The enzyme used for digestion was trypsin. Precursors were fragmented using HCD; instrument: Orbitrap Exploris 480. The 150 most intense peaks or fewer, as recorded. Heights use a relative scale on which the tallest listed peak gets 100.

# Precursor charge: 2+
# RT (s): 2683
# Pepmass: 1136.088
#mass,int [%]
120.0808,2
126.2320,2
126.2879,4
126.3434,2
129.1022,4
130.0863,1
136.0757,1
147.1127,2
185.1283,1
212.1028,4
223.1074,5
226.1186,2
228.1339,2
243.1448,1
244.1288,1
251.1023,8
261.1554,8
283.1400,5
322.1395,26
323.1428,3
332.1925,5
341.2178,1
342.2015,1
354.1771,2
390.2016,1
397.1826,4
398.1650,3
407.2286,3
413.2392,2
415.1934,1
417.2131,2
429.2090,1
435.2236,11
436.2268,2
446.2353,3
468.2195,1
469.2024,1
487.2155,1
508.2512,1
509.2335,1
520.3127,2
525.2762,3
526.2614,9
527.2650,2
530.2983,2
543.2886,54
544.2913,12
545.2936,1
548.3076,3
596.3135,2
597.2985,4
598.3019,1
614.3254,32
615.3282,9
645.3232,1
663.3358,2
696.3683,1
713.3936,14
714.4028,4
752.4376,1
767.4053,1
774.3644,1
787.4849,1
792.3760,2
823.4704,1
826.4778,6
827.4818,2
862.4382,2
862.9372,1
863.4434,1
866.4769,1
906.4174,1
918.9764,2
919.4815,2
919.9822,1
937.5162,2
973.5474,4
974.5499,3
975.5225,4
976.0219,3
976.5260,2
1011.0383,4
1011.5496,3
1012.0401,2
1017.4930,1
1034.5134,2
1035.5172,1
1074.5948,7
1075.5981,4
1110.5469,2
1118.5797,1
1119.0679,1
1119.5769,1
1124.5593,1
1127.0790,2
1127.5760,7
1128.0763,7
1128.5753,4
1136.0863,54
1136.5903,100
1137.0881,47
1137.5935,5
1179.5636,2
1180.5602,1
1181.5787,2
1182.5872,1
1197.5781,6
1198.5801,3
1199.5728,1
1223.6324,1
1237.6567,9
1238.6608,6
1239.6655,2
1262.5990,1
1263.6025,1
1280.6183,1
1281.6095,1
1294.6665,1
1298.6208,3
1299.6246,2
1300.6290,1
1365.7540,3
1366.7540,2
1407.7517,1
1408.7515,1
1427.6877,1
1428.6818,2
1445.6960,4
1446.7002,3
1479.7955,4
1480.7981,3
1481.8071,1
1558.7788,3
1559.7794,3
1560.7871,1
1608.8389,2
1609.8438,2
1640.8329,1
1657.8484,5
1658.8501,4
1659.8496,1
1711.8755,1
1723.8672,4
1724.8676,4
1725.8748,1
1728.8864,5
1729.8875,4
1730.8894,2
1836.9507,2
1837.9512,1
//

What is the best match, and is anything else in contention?
SYALLDENKYTFIVAPNANK
How sure: 99%
Next best: none

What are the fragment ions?
precursor²⁺+i at 1136.59; precursor²⁺ at 1136.09; y5 at 543.29; precursor²⁺+2i at 1137.09; y6 at 614.33; b3 at 322.14; y7 at 713.39; y5+i at 544.29; b4 at 435.22; y11 at 1237.66; y5-NH3 at 526.26; y6+i at 615.33; b2 at 251.10; y2 at 261.16; precursor-NH3²⁺+i at 1128.08; precursor-NH3²⁺ at 1127.58; y10 at 1074.59; y11+i at 1238.66; y8 at 826.48; b10 at 1197.58; y3 at 332.19; precursor²⁺+3i at 1137.59; int. APN at 283.14; a2 at 223.11; b15 at 1728.89; b14 at 1657.85; b15+i at 1729.89; y9 at 973.55; y6-NH3 at 597.30; y15 at 1723.87; y1-H2O at 129.10; b14+i at 1658.85; y10+i at 1075.60; int. PNAN at 397.18; b12 at 1445.70; y7+i at 714.40; y17²⁺ at 975.52; y15+i at 1724.87; int. PN at 212.10; y13 at 1479.80; y18²⁺ at 1011.04; y17²⁺+i at 976.02; b3+i at 323.14; b10+i at 1198.58; y12 at 1365.75; b11 at 1298.62; b5 at 548.31; b13 at 1558.78; y13+i at 1480.80; y4 at 446.24; b12+i at 1446.70; b13+i at 1559.78; y9+i at 974.55; y15²⁺ at 862.44; b11+i at 1299.62; y1 at 147.11; b4+i at 436.23; y14 at 1608.84; y8+i at 827.48; y16²⁺ at 918.98; y16²⁺+i at 919.48; y12+i at 1366.75; b6 at 663.34; b7 at 792.38; int. APNA at 354.18; precursor-H2O²⁺ at 1127.08; y14+i at 1609.84; b9 at 1034.51; y16 at 1836.95; y5-NH3+i at 527.27; immonium F at 120.08; y11+2i at 1239.67; b15+2i at 1730.89; b4-H2O at 417.21; y17²⁺+2i at 976.53; b12-H2O+i at 1428.68; b5-H2O at 530.30; b10-H2O at 1179.56; b11-H2O at 1280.62; y16+i at 1837.95; b10-H2O+i at 1180.56; y2-H2O at 243.14; b8 at 906.42; b14+2i at 1659.85; y15²⁺+i at 862.94; y15+2i at 1725.87; immonium Y at 136.08; y5+2i at 545.29; b12-H2O at 1427.69; y13+2i at 1481.81; b6-H2O at 645.32; y7-NH3 at 696.37; y1-NH3 at 130.09; b14-NH3 at 1640.83; y6-NH3+i at 598.30; y16²⁺+2i at 919.98; b9+i at 1035.52; y2-NH3 at 244.13; int. DENK at 487.22; y15²⁺+2i at 863.44; b7-H2O at 774.36; b9-NH3 at 1017.49; b11+2i at 1300.63; int. LLD at 342.20; y4-NH3 at 429.21; b13+2i at 1560.79
Likely also present: ALDIIVTC(cam)QGGDYTNEIYPK, charge 2, m/z 1135.56; its peaks: b2 at 185.13; y3 at 407.23; b4 at 413.24; y4 at 520.31; b11 at 1128.58